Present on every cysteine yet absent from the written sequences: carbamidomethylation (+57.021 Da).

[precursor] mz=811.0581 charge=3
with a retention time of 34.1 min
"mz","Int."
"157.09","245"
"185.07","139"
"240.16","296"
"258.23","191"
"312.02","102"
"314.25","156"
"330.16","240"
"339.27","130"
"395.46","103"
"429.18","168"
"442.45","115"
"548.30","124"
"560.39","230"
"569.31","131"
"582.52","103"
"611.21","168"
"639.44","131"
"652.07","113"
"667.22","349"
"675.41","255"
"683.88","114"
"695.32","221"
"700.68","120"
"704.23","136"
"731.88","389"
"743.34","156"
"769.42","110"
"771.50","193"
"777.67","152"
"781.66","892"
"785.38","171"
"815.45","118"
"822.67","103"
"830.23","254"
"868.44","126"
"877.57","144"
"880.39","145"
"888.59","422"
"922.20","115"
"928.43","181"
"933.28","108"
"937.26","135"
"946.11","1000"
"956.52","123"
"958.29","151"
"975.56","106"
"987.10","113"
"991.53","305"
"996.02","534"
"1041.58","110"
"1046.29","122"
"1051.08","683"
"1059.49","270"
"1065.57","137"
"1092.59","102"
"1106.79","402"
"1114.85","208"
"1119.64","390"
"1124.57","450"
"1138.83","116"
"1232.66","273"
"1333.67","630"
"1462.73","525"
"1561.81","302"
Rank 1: ALEQVDDVVETIQNSDDRDAAK
ID confidence: confident, 99%
Close rivals: none found
Modifications: none
Elemental formula: C99H163N29O42
Monoisotopic mass: 2430.1510 Da
Mass error: +0.6 ppm
Backbone bonds with an ion: 14 of 21
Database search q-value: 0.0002
Measured neutral mass: 2430.152 Da
Fragment annotation:
185.07: b(2)
314.25: b(3)
560.39: y(5)
639.44: b(6)-NH3
667.22: y(12)²⁺
675.41: y(6)
731.88: y(13)²⁺
771.50: b(7)
781.66: y(14)²⁺
877.57: y(8)
888.59: y(16)²⁺
946.11: y(17)²⁺
991.53: y(9)
1059.49: y(19)²⁺
1119.64: y(10)
1232.66: y(11)
1333.67: y(12)
1462.73: y(13)
1561.81: y(14)

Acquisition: The study cultivates the Antarctic nanohaloarchaeon Candidatus Nanohaloarchaeum antarcticus and shows it depends on the haloarchaeal host Halorubrum lacusprofundi. Proteomics of an enrichment co-culture rich in the nanohaloarchaeon assessed its metabolic pathways and the very large SPEARE protein. Protein from one culture was separated by gel electrophoresis into molecular-weight slices, and each slice was analysed. Experimental condition: run type: fraction series; organism: Candidatus Nanohaloarchaeum antarcticus with Halorubrum lacusprofundi (enrichment co-culture); material: cells (whole cell protein extract); extract: SDS-PAGE gel slice, in-gel trypsin digest; fraction: gel slice 95-175 kDa. Cleaved with trypsin. Recorded on Orbitrap Fusion Lumos. Fragment m/z values are accurate only to about 0.5.